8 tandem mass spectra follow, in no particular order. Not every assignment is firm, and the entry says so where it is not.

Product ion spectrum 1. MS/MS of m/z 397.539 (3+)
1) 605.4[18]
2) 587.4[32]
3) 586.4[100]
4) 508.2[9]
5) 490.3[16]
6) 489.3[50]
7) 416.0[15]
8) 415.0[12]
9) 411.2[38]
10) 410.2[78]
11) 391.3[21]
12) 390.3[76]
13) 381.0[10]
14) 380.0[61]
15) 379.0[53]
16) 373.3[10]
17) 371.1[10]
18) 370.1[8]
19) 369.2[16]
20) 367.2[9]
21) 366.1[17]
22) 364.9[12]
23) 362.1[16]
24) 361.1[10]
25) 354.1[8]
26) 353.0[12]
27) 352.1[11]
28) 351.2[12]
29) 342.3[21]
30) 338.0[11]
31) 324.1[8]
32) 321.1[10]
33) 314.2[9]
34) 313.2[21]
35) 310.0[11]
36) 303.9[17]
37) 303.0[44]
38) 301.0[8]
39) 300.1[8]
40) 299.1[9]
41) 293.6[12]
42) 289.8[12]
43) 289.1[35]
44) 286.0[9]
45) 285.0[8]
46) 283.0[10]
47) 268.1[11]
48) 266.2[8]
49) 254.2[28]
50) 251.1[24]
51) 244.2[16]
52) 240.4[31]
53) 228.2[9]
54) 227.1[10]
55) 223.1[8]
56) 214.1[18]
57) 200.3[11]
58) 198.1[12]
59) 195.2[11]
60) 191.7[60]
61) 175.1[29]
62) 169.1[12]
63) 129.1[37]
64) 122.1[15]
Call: SRS[Phospho]PPPVSKR - good, 90%; alternatively S[Phospho]RSPPPVSKR - speculative, 5%
Peaks accounted for under the best match:
1) 605.4[18] = ?
2) 587.4[32] = y5+ isotope
3) 586.4[100] = y5+
4) 508.2[9] = b4+
5) 490.3[16] = y4+ isotope
6) 489.3[50] = y4+
7) 416.0[15] = ?
8) 415.0[12] = ?
9) 411.2[38] = ?
10) 410.2[78] = b4-H3PO4+
11) 391.3[21] = y3+ isotope
12) 390.3[76] = y3+
13) 381.0[10] = ?
14) 380.0[61] = ?
15) 379.0[53] = ?
16) 373.3[10] = ?
17) 371.1[10] = ?
18) 370.1[8] = ?
19) 369.2[16] = ?
20) 367.2[9] = ?
21) 366.1[17] = ?
22) 364.9[12] = ?
23) 362.1[16] = ?
24) 361.1[10] = ?
25) 354.1[8] = ?
26) 353.0[12] = ?
27) 352.1[11] = ?
28) 351.2[12] = ?
29) 342.3[21] = y6++
30) 338.0[11] = ?
31) 324.1[8] = ?
32) 321.1[10] = ?
33) 314.2[9] = ?
34) 313.2[21] = b3-H3PO4+
35) 310.0[11] = ?
36) 303.9[17] = ?
37) 303.0[44] = b5++ or b6-H3PO4++
38) 301.0[8] = ?
39) 300.1[8] = ?
40) 299.1[9] = ?
41) 293.6[12] = ?
42) 289.8[12] = ?
43) 289.1[35] = ?
44) 286.0[9] = ?
45) 285.0[8] = ?
46) 283.0[10] = ?
47) 268.1[11] = ?
48) 266.2[8] = ?
49) 254.2[28] = ?
50) 251.1[24] = ?
51) 244.2[16] = b2+
52) 240.4[31] = ?
53) 228.2[9] = ?
54) 227.1[10] = b2-NH3+
55) 223.1[8] = ?
56) 214.1[18] = ?
57) 200.3[11] = ?
58) 198.1[12] = ?
59) 195.2[11] = ?
60) 191.7[60] = ?
61) 175.1[29] = y1+
62) 169.1[12] = ?
63) 129.1[37] = ?
64) 122.1[15] = ?

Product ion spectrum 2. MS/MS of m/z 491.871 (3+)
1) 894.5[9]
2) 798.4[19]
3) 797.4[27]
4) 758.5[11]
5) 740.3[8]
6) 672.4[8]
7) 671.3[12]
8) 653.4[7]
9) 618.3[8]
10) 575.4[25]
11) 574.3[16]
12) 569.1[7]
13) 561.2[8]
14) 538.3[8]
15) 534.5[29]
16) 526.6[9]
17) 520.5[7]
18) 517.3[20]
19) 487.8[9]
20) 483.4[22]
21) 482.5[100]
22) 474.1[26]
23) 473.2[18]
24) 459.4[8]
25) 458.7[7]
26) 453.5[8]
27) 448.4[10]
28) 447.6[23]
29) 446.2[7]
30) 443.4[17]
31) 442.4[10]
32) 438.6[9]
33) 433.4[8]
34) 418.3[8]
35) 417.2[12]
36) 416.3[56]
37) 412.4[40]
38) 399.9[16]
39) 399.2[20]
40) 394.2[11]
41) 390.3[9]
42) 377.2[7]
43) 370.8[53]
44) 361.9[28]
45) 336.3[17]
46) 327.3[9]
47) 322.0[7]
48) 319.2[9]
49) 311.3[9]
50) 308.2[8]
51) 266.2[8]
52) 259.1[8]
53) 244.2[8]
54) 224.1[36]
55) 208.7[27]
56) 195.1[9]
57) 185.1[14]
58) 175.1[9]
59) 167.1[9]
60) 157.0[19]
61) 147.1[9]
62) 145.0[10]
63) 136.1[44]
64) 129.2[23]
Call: SGYSSPGS[Phospho]PGTPGSR - good, 90%; alternatively SGYSS[Phospho]PGSPGTPGSR - speculative, 5%
Peaks accounted for under the best match:
1) 894.5[9] = y10-H3PO4+
2) 798.4[19] = ?
3) 797.4[27] = y9-H3PO4+
4) 758.5[11] = ?
5) 740.3[8] = y8-H3PO4+
6) 672.4[8] = ?
7) 671.3[12] = y7+
8) 653.4[7] = y7-H2O+
9) 618.3[8] = b7-H2O+
10) 575.4[25] = ?
11) 574.3[16] = y6+
12) 569.1[7] = ?
13) 561.2[8] = b6-H2O+
14) 538.3[8] = ?
15) 534.5[29] = ?
16) 526.6[9] = ?
17) 520.5[7] = ?
18) 517.3[20] = y5+
19) 487.8[9] = ?
20) 483.4[22] = b5+ isotope
21) 482.5[100] = b5+
22) 474.1[26] = ?
23) 473.2[18] = ?
24) 459.4[8] = precursor-H3PO4+++
25) 458.7[7] = ?
26) 453.5[8] = ?
27) 448.4[10] = ?
28) 447.6[23] = ?
29) 446.2[7] = ?
30) 443.4[17] = ?
31) 442.4[10] = ?
32) 438.6[9] = ?
33) 433.4[8] = ?
34) 418.3[8] = ?
35) 417.2[12] = y4+ isotope
36) 416.3[56] = y4+
37) 412.4[40] = ?
38) 399.9[16] = ?
39) 399.2[20] = y4-NH3+ or y9-H3PO4++
40) 394.2[11] = ?
41) 390.3[9] = ?
42) 377.2[7] = b4-H2O+
43) 370.8[53] = y8-H3PO4++
44) 361.9[28] = ?
45) 336.3[17] = y7++
46) 327.3[9] = ?
47) 322.0[7] = ?
48) 319.2[9] = y3+
49) 311.3[9] = ?
50) 308.2[8] = b3+
51) 266.2[8] = ?
52) 259.1[8] = ?
53) 244.2[8] = y2-H2O+
54) 224.1[36] = ?
55) 208.7[27] = y4++
56) 195.1[9] = ?
57) 185.1[14] = ?
58) 175.1[9] = y1+
59) 167.1[9] = ?
60) 157.0[19] = ?
61) 147.1[9] = ?
62) 145.0[10] = b2+
63) 136.1[44] = imm Y
64) 129.2[23] = ?

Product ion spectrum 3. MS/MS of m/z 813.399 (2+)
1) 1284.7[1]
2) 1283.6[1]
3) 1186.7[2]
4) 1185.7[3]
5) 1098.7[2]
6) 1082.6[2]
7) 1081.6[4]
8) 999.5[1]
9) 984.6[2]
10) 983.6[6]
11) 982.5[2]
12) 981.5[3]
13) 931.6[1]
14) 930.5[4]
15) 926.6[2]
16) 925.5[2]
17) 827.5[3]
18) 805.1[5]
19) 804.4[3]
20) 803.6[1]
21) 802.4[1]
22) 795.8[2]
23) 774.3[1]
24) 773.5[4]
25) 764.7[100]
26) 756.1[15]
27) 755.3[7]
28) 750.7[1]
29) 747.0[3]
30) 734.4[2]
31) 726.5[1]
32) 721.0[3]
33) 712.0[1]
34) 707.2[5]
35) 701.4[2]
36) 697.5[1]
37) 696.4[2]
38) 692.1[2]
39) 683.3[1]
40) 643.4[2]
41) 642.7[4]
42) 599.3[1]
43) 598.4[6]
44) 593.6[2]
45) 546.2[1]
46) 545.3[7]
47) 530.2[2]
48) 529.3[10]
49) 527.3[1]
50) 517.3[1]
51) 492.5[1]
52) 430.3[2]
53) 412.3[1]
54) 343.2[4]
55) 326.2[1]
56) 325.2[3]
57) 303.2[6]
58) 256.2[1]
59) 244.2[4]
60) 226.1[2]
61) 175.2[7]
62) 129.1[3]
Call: not identified

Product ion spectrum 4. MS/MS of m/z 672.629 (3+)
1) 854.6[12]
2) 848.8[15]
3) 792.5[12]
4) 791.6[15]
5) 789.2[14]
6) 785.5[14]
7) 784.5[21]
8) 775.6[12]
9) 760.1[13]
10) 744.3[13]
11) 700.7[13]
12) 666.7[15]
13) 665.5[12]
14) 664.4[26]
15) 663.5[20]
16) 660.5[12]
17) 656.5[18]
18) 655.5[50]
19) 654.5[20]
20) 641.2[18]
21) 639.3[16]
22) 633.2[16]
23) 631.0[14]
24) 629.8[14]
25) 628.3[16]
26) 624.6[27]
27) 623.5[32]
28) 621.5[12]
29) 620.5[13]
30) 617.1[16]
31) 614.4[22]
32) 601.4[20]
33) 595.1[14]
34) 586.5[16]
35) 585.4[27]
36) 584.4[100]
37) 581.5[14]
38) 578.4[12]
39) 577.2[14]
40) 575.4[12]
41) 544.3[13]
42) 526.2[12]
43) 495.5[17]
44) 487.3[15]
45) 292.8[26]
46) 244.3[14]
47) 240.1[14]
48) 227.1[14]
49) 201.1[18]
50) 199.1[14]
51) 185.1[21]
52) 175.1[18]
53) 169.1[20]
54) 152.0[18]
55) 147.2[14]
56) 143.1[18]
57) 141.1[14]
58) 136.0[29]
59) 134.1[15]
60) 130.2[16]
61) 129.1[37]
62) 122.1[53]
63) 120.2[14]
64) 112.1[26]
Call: no confident match

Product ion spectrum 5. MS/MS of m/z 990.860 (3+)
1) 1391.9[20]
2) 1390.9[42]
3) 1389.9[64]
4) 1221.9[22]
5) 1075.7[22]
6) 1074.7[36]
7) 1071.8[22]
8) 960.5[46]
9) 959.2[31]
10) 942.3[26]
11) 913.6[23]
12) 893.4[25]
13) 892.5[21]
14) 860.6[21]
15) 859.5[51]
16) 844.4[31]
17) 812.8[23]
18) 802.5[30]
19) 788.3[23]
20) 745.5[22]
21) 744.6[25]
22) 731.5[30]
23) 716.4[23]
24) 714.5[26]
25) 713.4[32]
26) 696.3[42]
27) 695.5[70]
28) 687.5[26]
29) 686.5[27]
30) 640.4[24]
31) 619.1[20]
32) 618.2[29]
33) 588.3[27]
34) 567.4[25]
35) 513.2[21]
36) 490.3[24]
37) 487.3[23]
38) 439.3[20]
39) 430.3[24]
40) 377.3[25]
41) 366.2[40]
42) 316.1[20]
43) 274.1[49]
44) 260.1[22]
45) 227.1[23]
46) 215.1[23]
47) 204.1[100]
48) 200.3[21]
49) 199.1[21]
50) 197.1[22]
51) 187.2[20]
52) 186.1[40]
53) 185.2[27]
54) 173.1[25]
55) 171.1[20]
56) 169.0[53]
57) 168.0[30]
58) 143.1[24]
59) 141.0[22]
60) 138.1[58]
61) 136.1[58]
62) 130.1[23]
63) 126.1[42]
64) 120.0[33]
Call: TFQLQLLS[Phospho]PSSSIVPAFNTGTITQVIK - tentative, 60%; alternatively TFQLQLLSPSS[Phospho]SIVPAFNTGTITQVIK - speculative, 10%; alternatively TFQLQLLSPS[Phospho]SSIVPAFNTGTITQVIK - speculative, 10%; alternatively TFQLQLLSPSSS[Phospho]IVPAFNTGTITQVIK - speculative, 10%
Peaks accounted for under the best match:
1) 1391.9[20] = ?
2) 1390.9[42] = y13+ isotope
3) 1389.9[64] = y13+
4) 1221.9[22] = y11+
5) 1075.7[22] = y10+ isotope
6) 1074.7[36] = y10+
7) 1071.8[22] = y21-H3PO4++
8) 960.5[46] = y9+
9) 959.2[31] = ?
10) 942.3[26] = ?
11) 913.6[23] = b8-H3PO4+
12) 893.4[25] = ?
13) 892.5[21] = ?
14) 860.6[21] = y8+ isotope
15) 859.5[51] = y8+
16) 844.4[31] = b7+
17) 812.8[23] = ?
18) 802.5[30] = y7+
19) 788.3[23] = ?
20) 745.5[22] = ?
21) 744.6[25] = ?
22) 731.5[30] = b6+
23) 716.4[23] = ?
24) 714.5[26] = ?
25) 713.4[32] = b6-H2O+
26) 696.3[42] = ?
27) 695.5[70] = y13++
28) 687.5[26] = ?
29) 686.5[27] = y13-H2O++
30) 640.4[24] = ?
31) 619.1[20] = ?
32) 618.2[29] = b5+
33) 588.3[27] = y5+
34) 567.4[25] = ?
35) 513.2[21] = ?
36) 490.3[24] = b4+
37) 487.3[23] = y4+
38) 439.3[20] = ?
39) 430.3[24] = y8++
40) 377.3[25] = b3+
41) 366.2[40] = ?
42) 316.1[20] = ?
43) 274.1[49] = ?
44) 260.1[22] = y2+
45) 227.1[23] = ?
46) 215.1[23] = ?
47) 204.1[100] = ?
48) 200.3[21] = ?
49) 199.1[21] = ?
50) 197.1[22] = ?
51) 187.2[20] = ?
52) 186.1[40] = ?
53) 185.2[27] = ?
54) 173.1[25] = ?
55) 171.1[20] = ?
56) 169.0[53] = ?
57) 168.0[30] = ?
58) 143.1[24] = ?
59) 141.0[22] = ?
60) 138.1[58] = ?
61) 136.1[58] = ?
62) 130.1[23] = y1-NH3+
63) 126.1[42] = ?
64) 120.0[33] = imm F

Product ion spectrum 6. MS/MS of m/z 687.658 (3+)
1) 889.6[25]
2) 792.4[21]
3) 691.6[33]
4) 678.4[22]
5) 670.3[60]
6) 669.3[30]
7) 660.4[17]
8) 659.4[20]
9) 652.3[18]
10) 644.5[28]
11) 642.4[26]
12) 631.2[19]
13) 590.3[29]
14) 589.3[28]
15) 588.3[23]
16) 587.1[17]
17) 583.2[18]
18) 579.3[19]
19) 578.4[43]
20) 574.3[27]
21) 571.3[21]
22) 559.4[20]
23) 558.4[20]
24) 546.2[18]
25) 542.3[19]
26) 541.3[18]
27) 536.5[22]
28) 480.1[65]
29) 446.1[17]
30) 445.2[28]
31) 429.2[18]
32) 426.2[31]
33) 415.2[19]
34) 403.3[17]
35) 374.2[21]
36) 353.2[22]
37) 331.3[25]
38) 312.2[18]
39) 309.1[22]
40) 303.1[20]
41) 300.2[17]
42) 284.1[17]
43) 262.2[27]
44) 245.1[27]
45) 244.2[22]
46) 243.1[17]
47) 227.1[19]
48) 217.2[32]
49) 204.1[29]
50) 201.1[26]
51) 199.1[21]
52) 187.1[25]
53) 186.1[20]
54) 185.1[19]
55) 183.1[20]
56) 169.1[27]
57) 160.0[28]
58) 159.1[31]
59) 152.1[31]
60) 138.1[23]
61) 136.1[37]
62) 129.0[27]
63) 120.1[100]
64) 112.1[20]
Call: FNGEDIDTIS[Phospho]PTLGFNIK - good, 90%; alternatively FNGEDIDT[Phospho]ISPTLGFNIK - speculative, 10%
Peaks accounted for under the best match:
1) 889.6[25] = y8+
2) 792.4[21] = y7+
3) 691.6[33] = y6+
4) 678.4[22] = ?
5) 670.3[60] = ?
6) 669.3[30] = ?
7) 660.4[17] = ?
8) 659.4[20] = ?
9) 652.3[18] = ?
10) 644.5[28] = ?
11) 642.4[26] = ?
12) 631.2[19] = ?
13) 590.3[29] = ?
14) 589.3[28] = ?
15) 588.3[23] = ?
16) 587.1[17] = b10++ or y11-H3PO4++
17) 583.2[18] = ?
18) 579.3[19] = y5+ isotope
19) 578.4[43] = y5+
20) 574.3[27] = ?
21) 571.3[21] = ?
22) 559.4[20] = ?
23) 558.4[20] = ?
24) 546.2[18] = b5-NH3+
25) 542.3[19] = ?
26) 541.3[18] = ?
27) 536.5[22] = ?
28) 480.1[65] = y9-H3PO4++
29) 446.1[17] = ?
30) 445.2[28] = ?
31) 429.2[18] = ?
32) 426.2[31] = ?
33) 415.2[19] = ?
34) 403.3[17] = ?
35) 374.2[21] = y3+
36) 353.2[22] = ?
37) 331.3[25] = ?
38) 312.2[18] = ?
39) 309.1[22] = ?
40) 303.1[20] = ?
41) 300.2[17] = ?
42) 284.1[17] = ?
43) 262.2[27] = b2+
44) 245.1[27] = ?
45) 244.2[22] = b2-H2O+
46) 243.1[17] = ?
47) 227.1[19] = ?
48) 217.2[32] = ?
49) 204.1[29] = ?
50) 201.1[26] = ?
51) 199.1[21] = ?
52) 187.1[25] = ?
53) 186.1[20] = ?
54) 185.1[19] = ?
55) 183.1[20] = ?
56) 169.1[27] = ?
57) 160.0[28] = ?
58) 159.1[31] = ?
59) 152.1[31] = ?
60) 138.1[23] = ?
61) 136.1[37] = ?
62) 129.0[27] = ?
63) 120.1[100] = imm F
64) 112.1[20] = ?

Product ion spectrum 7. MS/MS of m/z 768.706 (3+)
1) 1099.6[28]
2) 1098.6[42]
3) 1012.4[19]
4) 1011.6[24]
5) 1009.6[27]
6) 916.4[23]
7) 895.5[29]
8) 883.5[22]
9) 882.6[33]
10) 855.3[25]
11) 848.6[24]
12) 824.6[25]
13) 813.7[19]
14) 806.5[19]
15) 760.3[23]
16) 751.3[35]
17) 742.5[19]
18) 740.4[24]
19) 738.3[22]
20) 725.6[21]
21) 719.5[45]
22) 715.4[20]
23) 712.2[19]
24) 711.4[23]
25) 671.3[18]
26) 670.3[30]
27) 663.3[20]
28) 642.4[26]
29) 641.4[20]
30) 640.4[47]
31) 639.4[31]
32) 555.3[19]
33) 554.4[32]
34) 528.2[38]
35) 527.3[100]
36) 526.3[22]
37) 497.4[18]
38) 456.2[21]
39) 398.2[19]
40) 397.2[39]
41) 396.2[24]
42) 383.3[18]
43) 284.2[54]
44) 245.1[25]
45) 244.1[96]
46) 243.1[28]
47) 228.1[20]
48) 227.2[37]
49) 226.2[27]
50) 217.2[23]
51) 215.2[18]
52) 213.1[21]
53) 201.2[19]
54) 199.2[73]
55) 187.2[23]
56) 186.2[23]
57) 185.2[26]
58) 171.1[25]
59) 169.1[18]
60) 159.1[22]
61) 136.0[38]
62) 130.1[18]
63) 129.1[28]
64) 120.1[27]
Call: LSS[Phospho]GEGPTLANVSELELPADPK - tentative, 60%; alternatively LSSGEGPT[Phospho]LANVSELELPADPK - speculative, 25%; alternatively LS[Phospho]SGEGPTLANVSELELPADPK - speculative, 10%
Peaks accounted for under the best match:
1) 1099.6[28] = y10+ isotope
2) 1098.6[42] = y10+
3) 1012.4[19] = y9+ isotope
4) 1011.6[24] = y9+
5) 1009.6[27] = ?
6) 916.4[23] = ?
7) 895.5[29] = b10-H3PO4+
8) 883.5[22] = y8+ isotope
9) 882.6[33] = y8+
10) 855.3[25] = ?
11) 848.6[24] = ?
12) 824.6[25] = ?
13) 813.7[19] = ?
14) 806.5[19] = ?
15) 760.3[23] = ?
16) 751.3[35] = ?
17) 742.5[19] = ?
18) 740.4[24] = ?
19) 738.3[22] = ?
20) 725.6[21] = ?
21) 719.5[45] = b15-H3PO4++
22) 715.4[20] = ?
23) 712.2[19] = ?
24) 711.4[23] = b8-H3PO4+
25) 671.3[18] = ?
26) 670.3[30] = ?
27) 663.3[20] = ?
28) 642.4[26] = ?
29) 641.4[20] = y6+ isotope
30) 640.4[47] = y6+
31) 639.4[31] = ?
32) 555.3[19] = ?
33) 554.4[32] = b11++
34) 528.2[38] = y5+ isotope
35) 527.3[100] = y5+
36) 526.3[22] = ?
37) 497.4[18] = ?
38) 456.2[21] = b5-H3PO4+
39) 398.2[19] = ?
40) 397.2[39] = ?
41) 396.2[24] = ?
42) 383.3[18] = ?
43) 284.2[54] = ?
44) 245.1[25] = ?
45) 244.1[96] = y2+
46) 243.1[28] = ?
47) 228.1[20] = ?
48) 227.2[37] = y2-NH3+
49) 226.2[27] = y2-H2O+
50) 217.2[23] = ?
51) 215.2[18] = ?
52) 213.1[21] = ?
53) 201.2[19] = b2+
54) 199.2[73] = ?
55) 187.2[23] = ?
56) 186.2[23] = ?
57) 185.2[26] = ?
58) 171.1[25] = ?
59) 169.1[18] = ?
60) 159.1[22] = ?
61) 136.0[38] = ?
62) 130.1[18] = ?
63) 129.1[28] = y1-H2O+
64) 120.1[27] = ?

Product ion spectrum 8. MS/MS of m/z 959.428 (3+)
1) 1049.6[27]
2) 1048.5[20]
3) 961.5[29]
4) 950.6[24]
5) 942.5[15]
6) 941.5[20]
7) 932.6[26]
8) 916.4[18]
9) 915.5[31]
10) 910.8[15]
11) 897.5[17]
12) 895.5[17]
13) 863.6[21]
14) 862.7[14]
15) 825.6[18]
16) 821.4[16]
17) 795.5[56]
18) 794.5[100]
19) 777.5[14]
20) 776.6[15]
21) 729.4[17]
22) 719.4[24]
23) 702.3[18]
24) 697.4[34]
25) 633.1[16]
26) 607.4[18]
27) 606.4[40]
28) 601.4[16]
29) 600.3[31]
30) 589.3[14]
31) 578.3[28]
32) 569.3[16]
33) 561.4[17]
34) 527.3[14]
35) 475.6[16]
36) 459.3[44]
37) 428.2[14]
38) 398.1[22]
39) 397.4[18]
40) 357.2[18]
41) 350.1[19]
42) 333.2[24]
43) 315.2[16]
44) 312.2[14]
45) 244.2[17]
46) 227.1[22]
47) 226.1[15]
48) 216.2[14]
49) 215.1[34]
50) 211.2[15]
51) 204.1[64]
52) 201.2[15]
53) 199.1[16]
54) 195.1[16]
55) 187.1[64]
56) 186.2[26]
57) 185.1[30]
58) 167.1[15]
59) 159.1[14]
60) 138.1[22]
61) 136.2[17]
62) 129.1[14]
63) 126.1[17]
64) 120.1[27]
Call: unknown

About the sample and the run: Sample organism: Homo sapiens. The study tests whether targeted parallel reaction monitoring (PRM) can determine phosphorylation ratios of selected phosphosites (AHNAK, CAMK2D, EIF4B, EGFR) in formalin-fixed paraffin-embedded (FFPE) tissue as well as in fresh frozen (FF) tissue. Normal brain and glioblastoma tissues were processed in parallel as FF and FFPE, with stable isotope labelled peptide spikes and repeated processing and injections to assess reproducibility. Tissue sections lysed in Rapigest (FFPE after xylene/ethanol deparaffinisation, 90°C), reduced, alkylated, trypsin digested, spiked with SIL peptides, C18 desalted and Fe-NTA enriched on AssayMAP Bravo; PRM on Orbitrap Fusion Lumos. Analysis was carried out on Orbitrap Fusion Lumos. Expect fragment mass errors of up to 0.5 m/z.